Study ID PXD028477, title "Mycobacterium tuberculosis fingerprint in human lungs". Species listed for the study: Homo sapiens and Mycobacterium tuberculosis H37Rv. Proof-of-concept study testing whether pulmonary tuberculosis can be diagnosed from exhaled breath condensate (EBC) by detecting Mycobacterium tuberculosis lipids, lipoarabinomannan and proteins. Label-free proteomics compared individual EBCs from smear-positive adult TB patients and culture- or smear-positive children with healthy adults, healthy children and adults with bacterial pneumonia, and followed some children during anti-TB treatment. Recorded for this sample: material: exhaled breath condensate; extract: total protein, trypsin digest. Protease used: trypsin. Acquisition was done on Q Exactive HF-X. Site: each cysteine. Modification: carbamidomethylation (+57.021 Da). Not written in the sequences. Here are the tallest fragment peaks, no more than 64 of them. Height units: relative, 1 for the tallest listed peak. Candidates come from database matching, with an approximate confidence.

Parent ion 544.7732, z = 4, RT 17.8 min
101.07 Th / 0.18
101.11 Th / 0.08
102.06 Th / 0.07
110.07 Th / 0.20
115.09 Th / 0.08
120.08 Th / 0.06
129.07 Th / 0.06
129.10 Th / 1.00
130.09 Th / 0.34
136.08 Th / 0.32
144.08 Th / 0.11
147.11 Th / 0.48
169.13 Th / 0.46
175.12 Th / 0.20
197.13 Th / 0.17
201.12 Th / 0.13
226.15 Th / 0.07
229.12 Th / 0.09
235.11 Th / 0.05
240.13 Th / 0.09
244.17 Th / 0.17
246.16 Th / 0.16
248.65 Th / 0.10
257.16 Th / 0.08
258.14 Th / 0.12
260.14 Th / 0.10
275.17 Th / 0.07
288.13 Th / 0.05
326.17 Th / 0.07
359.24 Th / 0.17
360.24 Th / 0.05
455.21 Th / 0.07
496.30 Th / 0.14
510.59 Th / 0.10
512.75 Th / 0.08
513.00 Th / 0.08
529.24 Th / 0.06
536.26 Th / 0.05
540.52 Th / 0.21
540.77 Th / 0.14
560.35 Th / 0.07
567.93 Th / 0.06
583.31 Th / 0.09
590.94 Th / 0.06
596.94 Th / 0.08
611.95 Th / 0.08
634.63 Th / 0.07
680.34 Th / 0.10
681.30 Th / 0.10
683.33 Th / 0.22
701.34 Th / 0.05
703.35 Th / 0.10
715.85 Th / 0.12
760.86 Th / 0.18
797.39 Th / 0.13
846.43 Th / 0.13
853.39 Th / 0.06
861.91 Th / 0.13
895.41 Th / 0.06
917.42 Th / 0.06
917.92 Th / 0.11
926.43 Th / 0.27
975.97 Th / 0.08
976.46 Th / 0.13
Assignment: KPVEEYANCHLARAPNHAV (prob. 90%)
Mods: only the fixed ones
Theoretical neutral mass: 2175.0644 Da
Mass error: -0.3 ppm
Intensity explained: 31%
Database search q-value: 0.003
Source protein: Serotransferrin (TF, P02787)
Protein positions: 588-606
Taxon: Homo sapiens
Peak labels:
101.07 Th / 0.18 <unknown>
101.11 Th / 0.08 <a1>
102.06 Th / 0.07 <immonium E>
110.07 Th / 0.20 <immonium H>
115.09 Th / 0.08 <unknown>
120.08 Th / 0.06 <unknown>
129.07 Th / 0.06 <unknown>
129.10 Th / 1.00 <unknown>
130.09 Th / 0.34 <unknown>
136.08 Th / 0.32 <immonium Y>
144.08 Th / 0.11 <unknown>
147.11 Th / 0.48 <unknown>
169.13 Th / 0.46 <unknown>
175.12 Th / 0.20 <unknown>
197.13 Th / 0.17 <unknown>
201.12 Th / 0.13 <unknown>
226.15 Th / 0.07 <b2>
229.12 Th / 0.09 <unknown>
235.11 Th / 0.05 <unknown>
240.13 Th / 0.09 <unknown>
244.17 Th / 0.17 <unknown>
246.16 Th / 0.16 <unknown>
248.65 Th / 0.10 <unknown>
257.16 Th / 0.08 <unknown>
258.14 Th / 0.12 <unknown>
260.14 Th / 0.10 <unknown>
275.17 Th / 0.07 <unknown>
288.13 Th / 0.05 <unknown>
326.17 Th / 0.07 <int PVE>
359.24 Th / 0.17 <unknown>
360.24 Th / 0.05 <unknown>
455.21 Th / 0.07 <int PVEE>
496.30 Th / 0.14 <unknown>
510.59 Th / 0.10 <unknown>
512.75 Th / 0.08 <y18++++>
513.00 Th / 0.08 <y18++++ M+1>
529.24 Th / 0.06 <unknown>
536.26 Th / 0.05 <unknown>
540.52 Th / 0.21 <precursor-NH3++++>
540.77 Th / 0.14 <precursor-NH3++++ M+1>
560.35 Th / 0.07 <unknown>
567.93 Th / 0.06 <unknown>
583.31 Th / 0.09 <b5>
590.94 Th / 0.06 <unknown>
596.94 Th / 0.08 <unknown>
611.95 Th / 0.08 <unknown>
634.63 Th / 0.07 <unknown>
680.34 Th / 0.10 <y12++>
681.30 Th / 0.10 <unknown>
683.33 Th / 0.22 <y18+++>
701.34 Th / 0.05 <unknown>
703.35 Th / 0.10 <unknown>
715.85 Th / 0.12 <y13++>
760.86 Th / 0.18 <unknown>
797.39 Th / 0.13 <y14++>
846.43 Th / 0.13 <unknown>
853.39 Th / 0.06 <y15-NH3++>
861.91 Th / 0.13 <y15++>
895.41 Th / 0.06 <unknown>
917.42 Th / 0.06 <unknown>
917.92 Th / 0.11 <unknown>
926.43 Th / 0.27 <y16++>
975.97 Th / 0.08 <y17++>
976.46 Th / 0.13 <y17++ M+1>